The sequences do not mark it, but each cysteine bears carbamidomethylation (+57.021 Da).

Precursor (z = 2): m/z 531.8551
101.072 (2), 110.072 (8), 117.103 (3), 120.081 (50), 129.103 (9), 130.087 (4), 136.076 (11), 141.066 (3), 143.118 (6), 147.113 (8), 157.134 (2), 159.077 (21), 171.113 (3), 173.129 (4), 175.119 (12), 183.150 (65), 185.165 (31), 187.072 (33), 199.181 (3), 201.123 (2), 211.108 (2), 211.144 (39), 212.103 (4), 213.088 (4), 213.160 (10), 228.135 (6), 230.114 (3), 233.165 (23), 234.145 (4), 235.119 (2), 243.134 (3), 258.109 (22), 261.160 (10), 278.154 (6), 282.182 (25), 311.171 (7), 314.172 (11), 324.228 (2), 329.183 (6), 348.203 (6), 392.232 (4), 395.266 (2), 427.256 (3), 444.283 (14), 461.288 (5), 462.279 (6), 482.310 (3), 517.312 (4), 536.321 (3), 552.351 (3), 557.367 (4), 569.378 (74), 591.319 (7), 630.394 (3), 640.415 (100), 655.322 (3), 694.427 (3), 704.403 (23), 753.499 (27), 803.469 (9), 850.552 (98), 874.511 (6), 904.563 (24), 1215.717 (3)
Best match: VLPIAPLLAR (confidence 99%)
Theoretical neutral mass: 1061.6961 Da
Backbone bonds with an ion: 5 of 9
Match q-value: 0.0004
Taxon: Trypanosoma brucei
Precursor neutral mass: 1061.696 Da
Stretches of unproven order: V1-L2, P6-A9
Marked peaks: y6 640.42; y8 850.55; y5 569.38; a2 185.17; y7 753.50; int PIA 282.18; y1 175.12; b2 213.16; y5-NH3 552.35; int LPIA 395.27; int LPI 324.23

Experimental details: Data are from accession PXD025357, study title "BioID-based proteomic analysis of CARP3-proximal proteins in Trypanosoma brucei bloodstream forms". Sample from Trypanosoma brucei. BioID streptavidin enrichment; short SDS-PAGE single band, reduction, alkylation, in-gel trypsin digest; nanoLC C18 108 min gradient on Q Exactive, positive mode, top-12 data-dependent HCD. Conditions of this sample: material: cells; time: bloodstream form. Digestion protease: trypsin. Note that the instrument was Q Exactive. Fragment peaks have been charge-reduced to 1+ wherever their charge could be determined.